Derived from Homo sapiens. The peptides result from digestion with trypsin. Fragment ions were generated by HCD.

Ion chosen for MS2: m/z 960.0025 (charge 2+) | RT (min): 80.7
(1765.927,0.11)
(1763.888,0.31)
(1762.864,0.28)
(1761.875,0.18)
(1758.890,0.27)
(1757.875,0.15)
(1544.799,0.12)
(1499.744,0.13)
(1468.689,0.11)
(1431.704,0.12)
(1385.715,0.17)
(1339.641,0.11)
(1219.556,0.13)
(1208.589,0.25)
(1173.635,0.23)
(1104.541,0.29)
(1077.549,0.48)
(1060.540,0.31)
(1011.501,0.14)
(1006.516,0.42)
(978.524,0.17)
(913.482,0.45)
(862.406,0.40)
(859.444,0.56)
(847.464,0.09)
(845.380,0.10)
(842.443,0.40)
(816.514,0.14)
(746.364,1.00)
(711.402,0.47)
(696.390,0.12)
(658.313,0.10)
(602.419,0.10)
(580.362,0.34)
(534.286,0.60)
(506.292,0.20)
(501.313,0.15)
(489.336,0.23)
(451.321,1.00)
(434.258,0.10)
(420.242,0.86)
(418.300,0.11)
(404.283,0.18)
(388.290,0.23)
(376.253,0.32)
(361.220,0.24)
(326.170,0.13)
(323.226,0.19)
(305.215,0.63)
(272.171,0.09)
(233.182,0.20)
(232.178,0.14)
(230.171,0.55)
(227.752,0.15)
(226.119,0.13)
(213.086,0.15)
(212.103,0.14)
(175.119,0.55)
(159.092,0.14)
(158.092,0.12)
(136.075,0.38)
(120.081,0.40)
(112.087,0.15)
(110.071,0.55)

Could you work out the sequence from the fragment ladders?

With m/z 960.0025 and charge 2+, the precursor has a neutral mass of 1917.990 Da.

We read the y series from the C-terminus, starting from water plus a proton (19.018):
y1 451.321: +432.303 = K(+304.21)
y2 580.362: +129.041 = E
y3 711.402: +131.040 = M
y4 842.443: +131.041 = M
y5 913.482: +71.039 = A
y6 1060.540: +147.058 = F
y7 1173.635: +113.095 = L/I
y9 1385.715: +212.080 = a gap, perhaps D + P
y10 1499.744: +114.029 = N
From the final y ion to the whole peptide (MH+): 419.25 = D with the terminal +304.21

Reading the b ions from the N-terminus, with a proton (1.007) as the start:
b1 420.242: +419.235 = D with the terminal +304.21
b2 534.286: +114.044 = N
b4 746.364: +212.078 = a gap, perhaps D + P
b5 859.444: +113.080 = L/I
b6 1006.516: +147.072 = F
b7 1077.549: +71.033 = A
b8 1208.589: +131.040 = M
b9 1339.641: +131.052 = M
b10 1468.689: +129.048 = E
Final b -> MH+ less water: 432.30 = K(+304.21)

From these steps alone: (tmtpro)-DN[gap 212.078]LFAMMEK(tmtpro). Leu and Ile weigh the same, so both are written L.

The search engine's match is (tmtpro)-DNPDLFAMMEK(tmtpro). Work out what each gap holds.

- PD: calculated 212.080, observed 212.078
Its calculated mass is 1917.983 Da, and the precursor gives 1917.990.

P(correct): 0.99
Fragment matches: 120.081 imm(F) | 212.103 internal NP | 213.086 internal PD | 305.215 intact tag | 326.170 internal PDL | 420.242 b1 | 451.321 y1 | 506.292 a2 | 534.286 b2 | 580.362 y2 | 711.402 y3 | 746.364 b4 | 842.443 y4 | 859.444 b5 | 913.482 y5 | 978.524 a6 | 1006.516 b6 | 1060.540 y6 | 1077.549 b7 | 1173.635 y7 | 1208.589 b8 | 1339.641 b9 | 1385.715 y9 | 1468.689 b10 | 1499.744 y10